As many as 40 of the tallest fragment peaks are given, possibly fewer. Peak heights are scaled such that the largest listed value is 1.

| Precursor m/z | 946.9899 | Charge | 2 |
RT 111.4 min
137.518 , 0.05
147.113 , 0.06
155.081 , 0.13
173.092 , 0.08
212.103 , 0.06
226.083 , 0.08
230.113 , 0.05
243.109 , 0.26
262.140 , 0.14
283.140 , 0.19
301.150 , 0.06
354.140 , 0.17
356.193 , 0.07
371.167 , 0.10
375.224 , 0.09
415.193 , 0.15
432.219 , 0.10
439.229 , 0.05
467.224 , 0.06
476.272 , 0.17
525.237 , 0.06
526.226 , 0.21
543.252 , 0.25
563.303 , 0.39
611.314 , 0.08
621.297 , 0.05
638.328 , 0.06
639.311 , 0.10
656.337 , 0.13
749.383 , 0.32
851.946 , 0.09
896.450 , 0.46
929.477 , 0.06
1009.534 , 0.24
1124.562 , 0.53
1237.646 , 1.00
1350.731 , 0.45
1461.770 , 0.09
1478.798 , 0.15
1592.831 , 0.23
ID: ATQNQILDIFWSTLDK 99%
Molecular formula: C86H133N21O27 | Monoisotopic mass: 1891.9680 Da | Cleavages seen: 14 of 15 | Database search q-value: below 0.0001 | Protein match: Transcriptional regulator, GntR family (Pden_3206, A1B6Z3) | Species: Paracoccus denitrificans | Order taken from the database: A1-T2
Peak assignments: {"y1": 147.113, "b2-H2O": 155.081, "b2": 173.092, "internal TQ-H2O": 212.103, "internal TQ": 230.113, "internal QN": 243.109, "y2": 262.140, "b3-H2O": 283.140, "b3": 301.150, "internal NQI": 356.193, "internal QNQ": 371.167, "y3": 375.224, "b4": 415.193, "y4": 476.272, "b5-H2O": 525.237, "b5-NH3": 526.226, "b5": 543.252, "y5": 563.303, "b6-H2O": 638.328, "b6-NH3": 639.311, "b6": 656.337, "y6": 749.383, "y14-H2O(2+)": 851.946, "y7": 896.450, "y8": 1009.534, "y9": 1124.562, "y10": 1237.646, "y11": 1350.731, "y12-NH3": 1461.770, "y12": 1478.798, "y13": 1592.831}

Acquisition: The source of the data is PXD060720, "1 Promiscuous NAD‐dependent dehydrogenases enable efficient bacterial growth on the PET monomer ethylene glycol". The analysed material came from Paracoccus denitrificans SD1. Sample conditions: material: cells. Enzyme: trypsin. Run on Orbitrap Exploris 480, fragmented with HCD.